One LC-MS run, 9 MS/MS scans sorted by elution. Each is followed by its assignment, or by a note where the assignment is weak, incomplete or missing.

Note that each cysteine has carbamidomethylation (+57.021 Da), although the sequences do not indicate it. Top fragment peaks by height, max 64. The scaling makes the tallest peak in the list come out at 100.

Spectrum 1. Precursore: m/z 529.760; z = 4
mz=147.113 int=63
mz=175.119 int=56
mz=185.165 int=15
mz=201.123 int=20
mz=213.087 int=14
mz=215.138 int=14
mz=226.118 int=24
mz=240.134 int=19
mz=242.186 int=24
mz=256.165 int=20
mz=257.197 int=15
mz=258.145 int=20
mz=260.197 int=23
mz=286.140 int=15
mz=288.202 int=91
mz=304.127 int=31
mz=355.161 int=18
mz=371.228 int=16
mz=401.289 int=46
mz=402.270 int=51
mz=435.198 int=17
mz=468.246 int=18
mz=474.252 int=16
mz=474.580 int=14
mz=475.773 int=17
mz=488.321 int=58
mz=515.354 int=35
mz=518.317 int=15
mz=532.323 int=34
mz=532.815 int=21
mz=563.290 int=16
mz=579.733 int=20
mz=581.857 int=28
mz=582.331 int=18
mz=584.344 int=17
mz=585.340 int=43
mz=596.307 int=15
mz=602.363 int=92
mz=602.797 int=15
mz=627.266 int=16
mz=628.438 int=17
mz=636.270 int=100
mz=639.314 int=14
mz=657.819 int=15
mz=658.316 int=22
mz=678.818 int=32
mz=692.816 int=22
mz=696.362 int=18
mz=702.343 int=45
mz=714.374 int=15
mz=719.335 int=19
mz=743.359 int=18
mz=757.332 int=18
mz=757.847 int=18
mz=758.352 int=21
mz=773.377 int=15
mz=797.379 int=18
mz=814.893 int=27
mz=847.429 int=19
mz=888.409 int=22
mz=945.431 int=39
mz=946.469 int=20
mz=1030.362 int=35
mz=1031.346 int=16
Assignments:
ion	m/z
y1 +R	175.119
y2 +I	288.202
y3 +L	401.289
y4 +S	488.321
y5 +N	602.363
y13²⁺	757.847
b2 +LK	242.186
b3 +E	371.228
b11²⁺	636.270
b12²⁺ +L	692.816
b13²⁺ +E	757.332
y5-H2O	584.344
y5-NH3	585.340
y6-NH3	714.374
b11-H2O²⁺	627.266
y13²⁺ 13C	758.352
Match: LKETEDEHSSDLENSLIR via the M+1 peak, 0.99

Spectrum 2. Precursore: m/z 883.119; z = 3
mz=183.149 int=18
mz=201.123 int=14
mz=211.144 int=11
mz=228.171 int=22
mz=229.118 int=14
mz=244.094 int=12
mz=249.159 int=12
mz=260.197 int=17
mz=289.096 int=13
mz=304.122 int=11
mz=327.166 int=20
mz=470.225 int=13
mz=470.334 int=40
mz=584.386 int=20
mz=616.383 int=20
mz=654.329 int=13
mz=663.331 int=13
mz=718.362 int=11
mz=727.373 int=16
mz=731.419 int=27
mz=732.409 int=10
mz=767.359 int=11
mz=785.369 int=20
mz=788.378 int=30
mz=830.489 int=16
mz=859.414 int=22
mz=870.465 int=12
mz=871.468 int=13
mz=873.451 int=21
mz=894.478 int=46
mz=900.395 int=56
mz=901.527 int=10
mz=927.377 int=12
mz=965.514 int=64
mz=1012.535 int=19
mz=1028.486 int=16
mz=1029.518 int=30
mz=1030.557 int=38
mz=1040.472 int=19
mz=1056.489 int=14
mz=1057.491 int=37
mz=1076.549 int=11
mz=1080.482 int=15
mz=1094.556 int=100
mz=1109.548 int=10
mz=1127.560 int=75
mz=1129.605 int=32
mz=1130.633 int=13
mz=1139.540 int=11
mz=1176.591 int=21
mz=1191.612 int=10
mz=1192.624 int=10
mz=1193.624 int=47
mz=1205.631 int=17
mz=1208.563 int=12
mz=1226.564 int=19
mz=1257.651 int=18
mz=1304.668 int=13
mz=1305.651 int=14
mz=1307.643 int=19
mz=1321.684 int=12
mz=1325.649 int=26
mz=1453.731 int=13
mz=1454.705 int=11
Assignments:
ion	m/z
y2 +LK	260.197
y4 +PL	470.334
y6 +M[Oxidation]N	731.419
y7 +Y	894.478
y8 +A	965.514
y9 +E	1094.556
y10 +V	1193.624
y11 +Q	1321.684
b2 +VK	228.171
b10	1012.535
b11 +D	1127.560
b13 +PT	1325.649
b13²⁺	663.331
b14 +Q	1453.731
y9-CH4SO	1030.557
y9-H2O	1076.549
y10-NH3	1176.591
y11-NH3	1304.668
b2-NH3	211.144
b11-H2O	1109.548
b13-H2O	1307.643
b13-H2O²⁺	654.329
b14-H2O²⁺	718.362
internal IS	201.123
internal DL	229.118
internal PTQ	327.166
internal PGISD	470.225
Match: VKPGISDLSDDPTQVEAYM[Oxidation]NPLLK via the M+1 peak, 0.99

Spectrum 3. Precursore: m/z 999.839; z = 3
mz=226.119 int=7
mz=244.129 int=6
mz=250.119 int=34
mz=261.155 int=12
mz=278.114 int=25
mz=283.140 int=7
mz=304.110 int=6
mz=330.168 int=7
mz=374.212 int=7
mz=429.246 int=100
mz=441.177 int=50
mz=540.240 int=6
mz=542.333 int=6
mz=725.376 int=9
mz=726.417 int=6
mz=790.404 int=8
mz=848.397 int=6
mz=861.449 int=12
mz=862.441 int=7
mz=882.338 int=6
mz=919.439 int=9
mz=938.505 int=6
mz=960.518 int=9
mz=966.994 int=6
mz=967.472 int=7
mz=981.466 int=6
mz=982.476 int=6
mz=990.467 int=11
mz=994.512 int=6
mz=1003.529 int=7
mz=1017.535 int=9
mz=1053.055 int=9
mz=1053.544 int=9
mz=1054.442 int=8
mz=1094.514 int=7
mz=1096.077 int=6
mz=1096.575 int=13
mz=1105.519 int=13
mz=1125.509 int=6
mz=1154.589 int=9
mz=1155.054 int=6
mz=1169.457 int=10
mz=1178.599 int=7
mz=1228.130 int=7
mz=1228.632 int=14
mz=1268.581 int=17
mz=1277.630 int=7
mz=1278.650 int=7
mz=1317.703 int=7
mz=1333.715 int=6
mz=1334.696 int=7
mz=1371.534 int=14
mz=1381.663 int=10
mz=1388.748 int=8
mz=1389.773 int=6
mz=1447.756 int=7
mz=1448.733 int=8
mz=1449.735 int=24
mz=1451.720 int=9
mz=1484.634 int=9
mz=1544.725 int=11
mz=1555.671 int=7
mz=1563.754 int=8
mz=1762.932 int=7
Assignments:
ion	m/z
y2 +NK	261.155
y4 +PA	429.246
y5 +I	542.333
y11	1317.703
y12 +A	1388.748
y17²⁺	938.505
y20²⁺ +SVE	1096.077
y22²⁺ +TY	1228.130
b2 +NY	278.114
b3 +Y	441.177
b4 +V	540.240
b8	990.467
y2-NH3	244.129
y18-NH3²⁺	994.512
a2	250.119
internal PAN	283.140
y20²⁺ 13C	1096.575
y22²⁺ 13C	1228.632
Match: NYYVTYSVEGGPYLAYKENQLIPANK via the M+3 peak, 0.90

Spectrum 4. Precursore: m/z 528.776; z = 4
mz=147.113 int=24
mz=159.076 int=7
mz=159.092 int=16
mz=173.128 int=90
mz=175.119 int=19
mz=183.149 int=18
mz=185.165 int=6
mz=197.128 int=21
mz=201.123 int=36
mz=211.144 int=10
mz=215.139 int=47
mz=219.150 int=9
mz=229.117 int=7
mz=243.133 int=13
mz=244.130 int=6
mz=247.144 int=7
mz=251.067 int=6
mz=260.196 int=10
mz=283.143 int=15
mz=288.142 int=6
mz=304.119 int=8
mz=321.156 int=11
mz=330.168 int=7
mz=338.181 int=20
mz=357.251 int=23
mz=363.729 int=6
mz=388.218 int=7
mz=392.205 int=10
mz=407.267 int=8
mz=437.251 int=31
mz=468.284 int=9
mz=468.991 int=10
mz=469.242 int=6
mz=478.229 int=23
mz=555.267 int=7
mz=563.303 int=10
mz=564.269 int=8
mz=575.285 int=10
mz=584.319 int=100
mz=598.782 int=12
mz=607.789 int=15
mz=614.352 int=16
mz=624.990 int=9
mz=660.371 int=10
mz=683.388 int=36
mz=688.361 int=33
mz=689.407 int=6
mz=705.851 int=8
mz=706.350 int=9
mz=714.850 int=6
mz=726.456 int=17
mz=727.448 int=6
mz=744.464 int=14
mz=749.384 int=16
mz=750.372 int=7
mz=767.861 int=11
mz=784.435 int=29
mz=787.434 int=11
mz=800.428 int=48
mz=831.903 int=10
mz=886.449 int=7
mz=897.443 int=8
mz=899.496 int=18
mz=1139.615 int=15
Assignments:
ion	m/z
y1 +R	175.119
y2 +Y	338.181
y3 +V	437.251
y4 +F	584.319
y5 +V	683.388
y6 +T	784.435
b7	750.372
b8 +F	897.443
b10²⁺ +TE	564.269
b11²⁺ +S	607.789
b13²⁺ +LT	714.850
y2-NH3	321.156
b5-NH3	575.285
b5-NH3²⁺	288.142
b10-H2O²⁺	555.267
b11-H2O²⁺	598.782
b13-H2O²⁺	705.851
b13-NH3²⁺	706.350
internal ESL	330.168
Match: KKDYGTGFTESLTVFVYR via the M+1 peak, 0.99

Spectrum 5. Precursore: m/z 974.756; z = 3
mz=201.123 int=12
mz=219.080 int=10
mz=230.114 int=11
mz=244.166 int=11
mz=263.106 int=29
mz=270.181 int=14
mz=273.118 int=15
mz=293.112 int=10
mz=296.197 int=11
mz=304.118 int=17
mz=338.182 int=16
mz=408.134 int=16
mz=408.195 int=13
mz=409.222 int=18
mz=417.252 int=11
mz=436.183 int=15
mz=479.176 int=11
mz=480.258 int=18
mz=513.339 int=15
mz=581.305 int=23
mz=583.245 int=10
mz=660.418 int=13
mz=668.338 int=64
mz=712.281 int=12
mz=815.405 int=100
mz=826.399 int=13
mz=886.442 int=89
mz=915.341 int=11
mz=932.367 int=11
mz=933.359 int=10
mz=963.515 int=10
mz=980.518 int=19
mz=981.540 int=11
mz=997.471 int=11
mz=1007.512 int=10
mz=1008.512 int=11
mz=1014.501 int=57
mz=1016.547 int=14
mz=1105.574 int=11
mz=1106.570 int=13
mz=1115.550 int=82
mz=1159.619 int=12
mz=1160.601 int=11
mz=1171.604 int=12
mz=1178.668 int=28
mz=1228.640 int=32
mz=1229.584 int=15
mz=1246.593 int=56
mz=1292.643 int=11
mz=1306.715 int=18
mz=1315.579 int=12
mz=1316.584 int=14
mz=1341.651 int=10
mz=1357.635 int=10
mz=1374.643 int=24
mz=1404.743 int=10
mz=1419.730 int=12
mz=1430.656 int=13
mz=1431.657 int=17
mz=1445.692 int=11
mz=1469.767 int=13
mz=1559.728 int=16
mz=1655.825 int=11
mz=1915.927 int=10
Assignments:
ion	m/z
y2 +YR	338.182
y3 +A	409.222
y4 +A	480.258
y5 +T	581.305
y6 +S	668.338
y7 +F	815.405
y8 +A	886.442
y9 +Q	1014.501
y10 +T	1115.550
y11 +M	1246.593
y12 +Q	1374.643
y13 +A	1445.692
y14 +N	1559.728
b3 +GTN	273.118
b4 +Y	436.183
b5 +F	583.245
b6 +E	712.281
b8 +GY	932.367
y9-NH3	997.471
y11-NH3	1229.584
y12-NH3	1357.635
y23-NH3²⁺	1316.584
b8-NH3	915.341
internal TQ	230.114
Match: GTNYFEGYSEDVNAQMTQAFSTAAYR via the M+1 peak, 0.85 or GTNYFEGYSEDVN[Deamidated]AQMTQAFSTAAYR, 0.10
Either deamidation, or the instrument picked a heavier isotope.

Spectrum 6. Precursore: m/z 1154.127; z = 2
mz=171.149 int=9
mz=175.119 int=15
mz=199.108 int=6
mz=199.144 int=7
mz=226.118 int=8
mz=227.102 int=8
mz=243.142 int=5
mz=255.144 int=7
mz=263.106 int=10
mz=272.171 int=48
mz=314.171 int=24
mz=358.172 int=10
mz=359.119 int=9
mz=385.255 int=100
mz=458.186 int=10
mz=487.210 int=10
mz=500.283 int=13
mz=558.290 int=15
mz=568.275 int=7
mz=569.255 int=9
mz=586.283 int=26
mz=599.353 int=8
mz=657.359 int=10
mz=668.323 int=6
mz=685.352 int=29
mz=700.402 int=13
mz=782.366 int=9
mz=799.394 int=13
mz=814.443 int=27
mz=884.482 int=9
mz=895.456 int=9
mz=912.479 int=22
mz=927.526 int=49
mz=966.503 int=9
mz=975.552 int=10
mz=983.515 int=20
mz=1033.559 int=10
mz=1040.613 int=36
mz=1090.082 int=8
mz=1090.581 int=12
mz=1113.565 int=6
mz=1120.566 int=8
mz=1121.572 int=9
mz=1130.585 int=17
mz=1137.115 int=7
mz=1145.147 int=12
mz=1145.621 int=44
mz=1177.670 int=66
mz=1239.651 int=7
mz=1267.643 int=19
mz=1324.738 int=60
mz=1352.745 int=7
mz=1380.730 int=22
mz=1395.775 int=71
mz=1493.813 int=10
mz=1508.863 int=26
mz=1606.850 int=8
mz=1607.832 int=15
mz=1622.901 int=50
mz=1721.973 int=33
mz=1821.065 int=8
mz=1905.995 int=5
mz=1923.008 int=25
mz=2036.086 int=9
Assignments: none
Match: unassigned

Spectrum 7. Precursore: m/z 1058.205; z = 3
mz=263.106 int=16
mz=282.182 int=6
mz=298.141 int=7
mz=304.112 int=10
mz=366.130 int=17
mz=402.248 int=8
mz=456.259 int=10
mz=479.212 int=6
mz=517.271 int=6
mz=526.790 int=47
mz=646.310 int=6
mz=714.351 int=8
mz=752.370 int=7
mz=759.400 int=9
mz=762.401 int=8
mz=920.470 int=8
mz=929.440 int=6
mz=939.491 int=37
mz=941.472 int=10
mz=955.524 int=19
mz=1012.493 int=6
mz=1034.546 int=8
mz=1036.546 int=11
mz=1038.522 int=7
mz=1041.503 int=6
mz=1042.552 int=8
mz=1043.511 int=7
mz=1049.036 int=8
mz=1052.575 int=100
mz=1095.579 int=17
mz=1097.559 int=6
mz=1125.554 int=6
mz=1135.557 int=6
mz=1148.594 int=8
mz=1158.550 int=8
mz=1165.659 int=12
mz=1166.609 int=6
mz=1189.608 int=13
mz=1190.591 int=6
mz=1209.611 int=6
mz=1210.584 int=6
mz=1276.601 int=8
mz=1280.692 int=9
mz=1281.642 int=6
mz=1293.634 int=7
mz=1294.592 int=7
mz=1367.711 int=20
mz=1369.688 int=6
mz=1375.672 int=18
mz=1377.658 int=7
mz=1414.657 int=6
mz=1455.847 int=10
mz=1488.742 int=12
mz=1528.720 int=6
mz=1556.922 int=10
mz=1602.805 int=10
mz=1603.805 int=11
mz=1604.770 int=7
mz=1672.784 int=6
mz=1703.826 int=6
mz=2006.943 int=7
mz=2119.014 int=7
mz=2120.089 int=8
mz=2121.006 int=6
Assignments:
ion	m/z
y3 +INR	402.248
y4 +D	517.271
y5 +E	646.310
y6 +I	759.400
y8 +PV	955.524
y9 +P	1052.575
y9²⁺	526.790
y10 +L	1165.659
y11 +D	1280.692
y12 +S	1367.711
b3 +SYD	366.130
b4 +I	479.212
b12	1276.601
b13 +V	1375.672
b14 +I	1488.742
b15 +D	1603.805
b20	2119.014
y9-H2O	1034.546
y17-NH3²⁺	939.491
y24-NH3²⁺	1281.642
b16-H2O	1672.784
Match: SYDILANAGAHYVIDSISDLPPVIEDINR via the M+2 peak, 0.99

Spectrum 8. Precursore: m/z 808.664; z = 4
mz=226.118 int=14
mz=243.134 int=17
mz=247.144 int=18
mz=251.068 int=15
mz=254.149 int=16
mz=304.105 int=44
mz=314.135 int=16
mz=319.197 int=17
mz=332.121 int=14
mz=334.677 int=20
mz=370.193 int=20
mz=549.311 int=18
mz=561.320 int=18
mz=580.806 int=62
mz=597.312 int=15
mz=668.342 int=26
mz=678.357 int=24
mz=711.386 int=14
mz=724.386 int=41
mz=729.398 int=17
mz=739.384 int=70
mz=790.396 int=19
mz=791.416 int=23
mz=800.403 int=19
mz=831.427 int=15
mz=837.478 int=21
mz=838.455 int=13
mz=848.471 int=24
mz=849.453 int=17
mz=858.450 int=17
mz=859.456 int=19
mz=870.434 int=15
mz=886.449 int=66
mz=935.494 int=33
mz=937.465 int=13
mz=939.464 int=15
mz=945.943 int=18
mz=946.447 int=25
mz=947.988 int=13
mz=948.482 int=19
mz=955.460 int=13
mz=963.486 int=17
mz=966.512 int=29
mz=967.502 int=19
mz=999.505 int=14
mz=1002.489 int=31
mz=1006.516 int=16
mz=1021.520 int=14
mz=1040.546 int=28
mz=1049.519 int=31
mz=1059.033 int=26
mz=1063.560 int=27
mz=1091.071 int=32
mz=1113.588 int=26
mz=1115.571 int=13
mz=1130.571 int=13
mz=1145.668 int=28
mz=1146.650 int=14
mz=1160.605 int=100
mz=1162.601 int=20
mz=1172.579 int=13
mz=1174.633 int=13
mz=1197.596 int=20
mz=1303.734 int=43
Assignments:
ion	m/z
y3 +TAK	319.197
y5 +EL	561.320
y6 +Y	724.386
y7 +I	837.478
y8 +E	966.512
y9 +F	1113.588
y16²⁺	947.988
y18²⁺ +GQ	1040.546
y19²⁺ +T	1091.071
y20²⁺ +Y	1172.579
b6	597.312
b7 +A	668.342
b7²⁺	334.677
b8 +A	739.384
b8²⁺	370.193
b9 +F	886.449
b10 +Y	1049.519
b18²⁺	945.943
b19²⁺ +L	1002.489
b20²⁺ +L	1059.033
a8	711.386
a10	1021.520
b18²⁺ 13C	946.447
y16²⁺ 13C	948.482
Match: SGRPQAAAFYTGQVGFHDLLFEIYELTAK via the M+2 peak, 0.99

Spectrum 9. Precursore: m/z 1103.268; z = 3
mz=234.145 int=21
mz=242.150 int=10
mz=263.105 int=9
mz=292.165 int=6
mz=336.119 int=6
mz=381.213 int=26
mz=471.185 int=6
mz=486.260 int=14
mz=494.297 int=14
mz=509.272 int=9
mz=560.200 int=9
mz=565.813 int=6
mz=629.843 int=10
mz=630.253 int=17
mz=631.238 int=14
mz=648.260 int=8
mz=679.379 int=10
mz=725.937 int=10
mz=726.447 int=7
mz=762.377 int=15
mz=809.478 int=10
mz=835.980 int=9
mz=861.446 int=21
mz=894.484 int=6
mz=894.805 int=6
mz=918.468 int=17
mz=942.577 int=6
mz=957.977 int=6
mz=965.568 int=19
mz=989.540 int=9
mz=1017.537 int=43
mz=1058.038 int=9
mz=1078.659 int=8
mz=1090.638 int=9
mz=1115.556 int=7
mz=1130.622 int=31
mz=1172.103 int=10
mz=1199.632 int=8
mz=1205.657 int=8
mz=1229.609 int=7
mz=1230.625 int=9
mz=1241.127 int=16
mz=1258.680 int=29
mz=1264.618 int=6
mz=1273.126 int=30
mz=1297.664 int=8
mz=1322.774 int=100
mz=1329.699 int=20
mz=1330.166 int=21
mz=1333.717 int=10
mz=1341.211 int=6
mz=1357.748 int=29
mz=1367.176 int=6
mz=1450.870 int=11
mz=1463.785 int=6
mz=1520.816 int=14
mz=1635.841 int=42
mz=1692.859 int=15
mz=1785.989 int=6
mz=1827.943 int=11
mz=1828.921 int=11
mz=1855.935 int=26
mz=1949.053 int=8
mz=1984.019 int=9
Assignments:
ion	m/z
y2 +SK	234.145
y3 +F	381.213
y4 +L	494.297
y7 +TTL	809.478
y9 +GV	965.568
y10 +L	1078.659
y12 +PF	1322.774
y13 +K	1450.870
y13²⁺	725.937
y15²⁺ +GY	835.980
y16 +D	1785.989
y17 +Y	1949.053
b6	762.377
b7 +V	861.446
b8 +G	918.468
b9 +V	1017.537
b9²⁺	509.272
b10 +L	1130.622
b10²⁺	565.813
b11 +Q	1258.680
b11²⁺	629.843
b12 +V	1357.748
b12²⁺	679.379
b13 +Y	1520.816
b14 +D	1635.841
b15 +G	1692.859
b16 +Y	1855.935
b17 +K	1984.019
b21²⁺	1199.632
b24-H2O²⁺	1341.211
a9	989.540
internal LQ	242.150
internal DF	263.105
internal YK	292.165
internal YDG	336.119
Match: LRTDFEVGVLQVYDGYKPFLGVTTLLFSK via the M+2 peak, 0.99

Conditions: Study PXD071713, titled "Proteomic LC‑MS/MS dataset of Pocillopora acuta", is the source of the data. Origin (species): Pocillopora acuta. The study asks which coral proteins change at the onset of metamorphosis, from swimming planula to the metamorphosis-committed settler (stage 4). Pools of larvae from distinct brooding Pocillopora acuta parent colonies were sampled at both stages to consider maternal carry-over effects. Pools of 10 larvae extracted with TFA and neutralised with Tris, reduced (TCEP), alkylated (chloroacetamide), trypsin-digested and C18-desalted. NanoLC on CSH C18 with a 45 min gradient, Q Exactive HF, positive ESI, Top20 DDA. Experimental condition: material: whole larvae (pool of 10); time: stage 4 settler. The digest was prepared with trypsin. MS instrument: Q Exactive HF | fragmentation: HCD.